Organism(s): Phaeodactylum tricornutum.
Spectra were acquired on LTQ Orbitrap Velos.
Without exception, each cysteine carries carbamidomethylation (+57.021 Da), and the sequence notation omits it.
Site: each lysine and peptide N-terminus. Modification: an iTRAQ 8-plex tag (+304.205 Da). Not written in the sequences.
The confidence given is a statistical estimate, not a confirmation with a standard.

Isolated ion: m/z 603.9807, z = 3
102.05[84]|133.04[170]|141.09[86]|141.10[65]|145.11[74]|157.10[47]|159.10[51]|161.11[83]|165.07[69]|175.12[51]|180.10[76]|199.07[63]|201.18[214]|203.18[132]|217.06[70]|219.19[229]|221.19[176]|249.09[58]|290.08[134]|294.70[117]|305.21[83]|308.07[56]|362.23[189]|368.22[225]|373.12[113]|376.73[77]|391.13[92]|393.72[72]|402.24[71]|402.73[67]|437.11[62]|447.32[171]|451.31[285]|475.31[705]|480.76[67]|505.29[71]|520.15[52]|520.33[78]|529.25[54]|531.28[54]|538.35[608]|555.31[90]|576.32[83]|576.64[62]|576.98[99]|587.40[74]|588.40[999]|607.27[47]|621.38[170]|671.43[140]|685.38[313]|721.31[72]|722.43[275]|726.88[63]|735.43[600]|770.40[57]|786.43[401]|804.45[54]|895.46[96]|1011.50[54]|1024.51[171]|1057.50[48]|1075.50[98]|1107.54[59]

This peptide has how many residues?
Residues: 10.

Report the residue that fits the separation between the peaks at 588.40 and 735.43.
A residue mass of 147.04, that of methionine (M) with oxidation, matches the observed gap of 147.03.

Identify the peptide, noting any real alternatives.
GILM[Oxidation]CETM[Oxidation]SK
Posterior probability: 0.99

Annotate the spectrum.
588.40 b3; 475.31 b2; 538.35 y2; 735.43 b4; 786.43 y4; 685.38 y3; 451.31 y1; 722.43 y4-CH4SO; 362.23 b1; 1024.51 b6; 447.32 a2; 621.38 y3-CH4SO; 133.04 immonium C(cam); 671.43 b4-CH4SO; 290.08 CE internal; 373.12 CET-H2O internal; 1075.50 y6; 895.46 b5; 391.13 CET internal; 102.05 immonium E; 305.21 intact tag; 520.33 y2-H2O; 393.72 y4++; 437.11 M[Oxidation]CE internal; 1107.54 b7-H2O; 249.09 TM[Oxidation] internal; 308.07 M[Oxidation]C internal; 1011.50 y6-CH4SO; 529.25 y6-H2O++

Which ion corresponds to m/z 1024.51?
That peak, m/z 1024.51, is b6: the first 6 residues (GILMCE), charge 1+.

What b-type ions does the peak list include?
b1, b2, b3, b4, b5 and b6.